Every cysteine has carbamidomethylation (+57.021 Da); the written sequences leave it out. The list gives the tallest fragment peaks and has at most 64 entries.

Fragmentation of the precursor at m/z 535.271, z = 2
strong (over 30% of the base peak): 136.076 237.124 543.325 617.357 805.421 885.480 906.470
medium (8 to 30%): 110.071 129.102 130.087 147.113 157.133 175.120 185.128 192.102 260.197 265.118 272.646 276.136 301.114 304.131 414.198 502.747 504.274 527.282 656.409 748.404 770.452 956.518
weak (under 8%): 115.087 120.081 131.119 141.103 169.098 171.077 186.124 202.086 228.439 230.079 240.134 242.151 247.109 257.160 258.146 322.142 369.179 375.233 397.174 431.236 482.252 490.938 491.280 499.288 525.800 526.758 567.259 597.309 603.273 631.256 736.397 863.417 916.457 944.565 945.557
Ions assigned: y1 +R at 175.120, y3 +TV at 375.233, y4 +E at 504.274, y5 +L at 617.357, y6 +M at 748.404, y7 +G at 805.421, y8 +T at 906.470, b2 +YT at 265.118, b3 +G at 322.142, y2-NH3 at 257.160, b2-H2O at 247.109, b3-H2O at 304.131, a2 at 237.124, parent-NH3 2+ at 526.758, imm. Y at 136.076
Suggested sequence: YTGMLETVR (high)
Mods: none | Elemental formula: C46H76N12O15S | Calculated monoisotopic mass: 1068.5274 Da | Intensity explained: 44% | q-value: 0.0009 | Neutral mass: 1068.527 Da

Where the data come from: Material from Rattus norvegicus was analysed. Recorded for this sample: material: decellularized polycaprolactone fiber reinforced biotube. The proteins underwent trypsin digestion. How were the spectra acquired? On Orbitrap Fusion, using HCD.